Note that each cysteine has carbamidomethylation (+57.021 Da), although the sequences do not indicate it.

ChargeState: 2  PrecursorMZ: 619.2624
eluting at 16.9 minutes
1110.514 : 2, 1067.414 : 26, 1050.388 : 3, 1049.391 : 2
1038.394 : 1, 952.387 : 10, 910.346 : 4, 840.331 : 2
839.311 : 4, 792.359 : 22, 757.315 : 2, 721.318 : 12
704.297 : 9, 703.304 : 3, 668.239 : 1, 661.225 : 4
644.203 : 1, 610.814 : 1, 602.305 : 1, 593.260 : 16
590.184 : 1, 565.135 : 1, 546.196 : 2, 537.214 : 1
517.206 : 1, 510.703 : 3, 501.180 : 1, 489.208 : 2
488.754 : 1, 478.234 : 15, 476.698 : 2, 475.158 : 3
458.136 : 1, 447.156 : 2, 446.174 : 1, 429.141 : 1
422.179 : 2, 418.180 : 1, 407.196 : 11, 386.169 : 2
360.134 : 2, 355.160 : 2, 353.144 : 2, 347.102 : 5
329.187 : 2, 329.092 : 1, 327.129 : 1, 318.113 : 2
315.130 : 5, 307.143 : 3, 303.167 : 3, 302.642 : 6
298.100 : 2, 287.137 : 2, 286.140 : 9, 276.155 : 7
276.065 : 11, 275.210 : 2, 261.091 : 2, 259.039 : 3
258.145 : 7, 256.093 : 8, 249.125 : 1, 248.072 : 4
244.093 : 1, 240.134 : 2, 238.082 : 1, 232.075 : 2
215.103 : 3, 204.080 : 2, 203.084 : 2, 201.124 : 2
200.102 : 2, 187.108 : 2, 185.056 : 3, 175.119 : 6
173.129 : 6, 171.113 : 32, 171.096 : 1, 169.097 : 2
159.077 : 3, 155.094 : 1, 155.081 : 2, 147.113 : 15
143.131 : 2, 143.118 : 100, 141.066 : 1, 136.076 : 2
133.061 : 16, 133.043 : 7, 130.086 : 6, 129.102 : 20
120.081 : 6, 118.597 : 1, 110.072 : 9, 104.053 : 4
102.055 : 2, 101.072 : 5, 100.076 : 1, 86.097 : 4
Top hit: AVDCAQDAMEK
Confidence in the match: 0.99
Molecular formula: C48H80N14O20S2; Precursor mass error: -1.0 ppm; Matched intensity: 72%; Bond coverage: 9 of 10; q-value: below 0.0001; Measured neutral mass: 1236.510 Da; Stretches of unproven order: A1-V2
Assigned peaks: 101.072 immonium Q, 102.055 immonium E, 104.053 immonium M, 129.102 y1-H2O, 130.086 y1-NH3, 133.043 immonium C(cam), 143.118 a2, 147.113 y1, 171.113 b2, 187.108 int VD-CO, 200.102 int AQ, 203.084 int AM, 204.080 int CA-CO, 215.103 int VD, 232.075 int CA, 244.093 int QD, 248.072 int DC-CO, 258.145 a3, 261.091 int ME, 276.065 int DC, 276.155 y2, 286.140 b3, 315.130 int AQD, 318.113 int DAM, 347.102 int DCA, 360.134 int CAQ, 386.169 int AQDA, 407.196 y3, 446.174 b4, 447.156 int DAME, 475.158 int DCAQ, 476.698 y8^2, 478.234 y4, 517.206 b5, 593.260 y5, 703.304 y6-H2O, 704.297 y6-NH3, 721.318 y6, 792.359 y7, 952.387 y8, 1050.388 y9-NH3, 1067.414 y9

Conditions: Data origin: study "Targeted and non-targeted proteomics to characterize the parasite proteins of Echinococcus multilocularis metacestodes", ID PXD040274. The origin of the sample is Echinococcus multilocularis. Sample conditions: material: metacestode vesicle tissue; method: nanoLC C18, Q Exactive, data-dependent label-free. Protease used: trypsin. Fragmentation was done with HCD.